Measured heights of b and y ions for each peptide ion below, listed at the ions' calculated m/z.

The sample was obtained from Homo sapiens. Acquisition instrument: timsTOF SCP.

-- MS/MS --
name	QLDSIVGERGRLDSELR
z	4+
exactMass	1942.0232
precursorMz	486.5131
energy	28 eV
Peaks
732.389; 43 "y6"
693.876; 51 "y12++"
619.305; 48 "y5"
606.328; 100 "b11++"
551.310; 92 "y9++"
528.278; 36 "b10++"
504.278; 40 "y4"
473.259; 67 "y8++"
444.209; 31 "b4"
417.246; 31 "y3"
288.203; 52 "y2"

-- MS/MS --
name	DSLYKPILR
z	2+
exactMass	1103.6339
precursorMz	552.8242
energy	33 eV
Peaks
989.614; 21 "y8"
902.582; 11 "y7"
789.498; 35 "y6"
626.435; 93 "y5"
607.309; 36 "b5"
498.340; 100 "y4"
479.214; 36 "b4"
401.287; 25 "y3"
316.150; 64 "b3"

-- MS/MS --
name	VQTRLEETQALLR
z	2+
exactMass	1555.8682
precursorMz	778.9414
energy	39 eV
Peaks
1382.764; 77 "b12"
1072.600; 77 "y9"
957.500; 56 "b8"
856.452; 69 "b7"
830.473; 81 "y7"
727.410; 79 "b6"
701.430; 58 "y6"
600.383; 100 "y5"
329.182; 78 "b3"
228.134; 89 "b2"